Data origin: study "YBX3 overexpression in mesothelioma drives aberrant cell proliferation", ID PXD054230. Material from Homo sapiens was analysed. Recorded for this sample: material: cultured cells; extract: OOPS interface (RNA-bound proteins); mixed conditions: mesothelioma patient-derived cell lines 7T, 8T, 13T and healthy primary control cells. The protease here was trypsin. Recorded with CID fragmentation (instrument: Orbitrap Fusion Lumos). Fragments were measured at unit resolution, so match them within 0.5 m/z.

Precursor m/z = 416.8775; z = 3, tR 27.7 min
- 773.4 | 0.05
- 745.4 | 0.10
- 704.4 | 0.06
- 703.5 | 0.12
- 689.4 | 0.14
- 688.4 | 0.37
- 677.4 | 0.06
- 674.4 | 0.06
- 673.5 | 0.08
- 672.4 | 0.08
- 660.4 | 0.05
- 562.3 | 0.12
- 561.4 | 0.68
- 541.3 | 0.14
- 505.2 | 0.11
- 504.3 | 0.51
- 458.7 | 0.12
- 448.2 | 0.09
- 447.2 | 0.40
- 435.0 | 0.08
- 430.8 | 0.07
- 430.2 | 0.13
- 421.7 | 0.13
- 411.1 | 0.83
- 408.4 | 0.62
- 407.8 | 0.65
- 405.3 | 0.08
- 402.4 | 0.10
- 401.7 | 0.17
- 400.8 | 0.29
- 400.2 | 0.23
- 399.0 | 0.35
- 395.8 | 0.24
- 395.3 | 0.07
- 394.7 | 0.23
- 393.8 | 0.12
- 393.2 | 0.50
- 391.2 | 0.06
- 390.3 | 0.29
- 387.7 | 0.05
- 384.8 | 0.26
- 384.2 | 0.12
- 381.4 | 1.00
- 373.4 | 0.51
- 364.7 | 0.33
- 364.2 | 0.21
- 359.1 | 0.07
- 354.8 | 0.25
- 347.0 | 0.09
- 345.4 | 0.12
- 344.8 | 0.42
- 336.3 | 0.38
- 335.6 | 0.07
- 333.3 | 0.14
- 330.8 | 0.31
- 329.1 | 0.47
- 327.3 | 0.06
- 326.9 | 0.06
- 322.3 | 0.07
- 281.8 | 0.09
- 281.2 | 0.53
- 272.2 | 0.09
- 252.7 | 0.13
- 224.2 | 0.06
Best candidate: [TMTpro]-QAGDSSSHR (prob. 45%)
Labelled peaks:
- 773.4 | 0.05 (?)
- 745.4 | 0.10 (y7 or b5-H2O)
- 704.4 | 0.06 (?)
- 703.5 | 0.12 (?)
- 689.4 | 0.14 (y6 13C)
- 688.4 | 0.37 (y6)
- 677.4 | 0.06 (?)
- 674.4 | 0.06 (?)
- 673.5 | 0.08 (?)
- 672.4 | 0.08 (?)
- 660.4 | 0.05 (?)
- 562.3 | 0.12 (b3 13C)
- 561.4 | 0.68 (b3)
- 541.3 | 0.14 (?)
- 505.2 | 0.11 (b2 13C)
- 504.3 | 0.51 (b2)
- 458.7 | 0.12 (?)
- 448.2 | 0.09 (?)
- 447.2 | 0.40 (?)
- 435.0 | 0.08 (?)
- 430.8 | 0.07 (?)
- 430.2 | 0.13 (?)
- 421.7 | 0.13 (?)
- 411.1 | 0.83 (precursor-H2O+++)
- 408.4 | 0.62 (?)
- 407.8 | 0.65 (?)
- 405.3 | 0.08 (a1)
- 402.4 | 0.10 (?)
- 401.7 | 0.17 (?)
- 400.8 | 0.29 (?)
- 400.2 | 0.23 (?)
- 399.0 | 0.35 (y3)
- 395.8 | 0.24 (?)
- 395.3 | 0.07 (?)
- 394.7 | 0.23 (?)
- 393.8 | 0.12 (?)
- 393.2 | 0.50 (?)
- 391.2 | 0.06 (?)
- 390.3 | 0.29 (?)
- 387.7 | 0.05 (?)
- 384.8 | 0.26 (?)
- 384.2 | 0.12 (?)
- 381.4 | 1.00 (?)
- 373.4 | 0.51 (y7++)
- 364.7 | 0.33 (?)
- 364.2 | 0.21 (?)
- 359.1 | 0.07 (?)
- 354.8 | 0.25 (?)
- 347.0 | 0.09 (?)
- 345.4 | 0.12 (?)
- 344.8 | 0.42 (y6++)
- 336.3 | 0.38 (?)
- 335.6 | 0.07 (?)
- 333.3 | 0.14 (?)
- 330.8 | 0.31 (?)
- 329.1 | 0.47 (?)
- 327.3 | 0.06 (?)
- 326.9 | 0.06 (?)
- 322.3 | 0.07 (?)
- 281.8 | 0.09 (?)
- 281.2 | 0.53 (?)
- 272.2 | 0.09 (?)
- 252.7 | 0.13 (?)
- 224.2 | 0.06 (?)